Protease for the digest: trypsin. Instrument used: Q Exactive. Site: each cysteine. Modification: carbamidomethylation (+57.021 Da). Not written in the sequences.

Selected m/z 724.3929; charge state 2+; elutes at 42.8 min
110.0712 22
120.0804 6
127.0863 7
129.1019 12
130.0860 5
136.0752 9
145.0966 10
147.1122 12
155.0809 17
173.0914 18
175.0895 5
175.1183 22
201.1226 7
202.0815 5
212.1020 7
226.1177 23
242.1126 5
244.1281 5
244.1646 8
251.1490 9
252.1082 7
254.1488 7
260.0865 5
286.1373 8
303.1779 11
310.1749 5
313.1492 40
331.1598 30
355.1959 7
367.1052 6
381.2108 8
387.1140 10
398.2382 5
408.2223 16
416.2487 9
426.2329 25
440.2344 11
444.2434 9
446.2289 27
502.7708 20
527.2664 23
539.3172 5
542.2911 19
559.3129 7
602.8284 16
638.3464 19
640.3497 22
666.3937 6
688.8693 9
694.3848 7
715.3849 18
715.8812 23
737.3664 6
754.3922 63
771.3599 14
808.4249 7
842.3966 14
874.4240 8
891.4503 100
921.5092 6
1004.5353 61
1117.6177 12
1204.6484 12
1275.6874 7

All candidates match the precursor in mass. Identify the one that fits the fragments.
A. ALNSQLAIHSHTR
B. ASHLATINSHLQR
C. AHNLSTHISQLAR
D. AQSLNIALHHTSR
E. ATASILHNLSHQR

E, peptide ATASILHNLSHQR. Matched ions (b and y): 2 for A, 7 for B, 2 for C, 2 for D and 24 for E.

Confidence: 99%
Explained peaks: 891.4503: y7+; 754.3922: y6+; 1004.5353: y8+; 313.1492: b4-H2O+; 331.1598: b4+; 446.2289: y7++; 426.2329: b5-H2O+; 527.2664: y4+; 715.8812: precursor-NH3++; 226.1177: b3-H2O+; 175.1183: y1+; 110.0712: imm(H); 640.3497: y5+; 502.7708: y8++; 638.3464: y11++; 173.0914: b2+; 715.3849: precursor-H2O++; 155.0809: b2-H2O+; 602.8284: y10++; 1117.6177: y9+; 1204.6484: y10+; 440.2344: y3+; 303.1779: y2+; 145.0966: a2+; 251.1490: internal LH; 416.2487: a5+; 444.2434: b5+; 688.8693: y12++; 874.4240: y7-NH3+; 1275.6874: y11+; 694.3848: b7+; 559.3129: y9++; 201.1226: internal SI; 252.1082: internal HN; 808.4249: b8+; 737.3664: y6-NH3+; 666.3937: a7+; 921.5092: b9+; 539.3172: b6-H2O+; 244.1281: b3+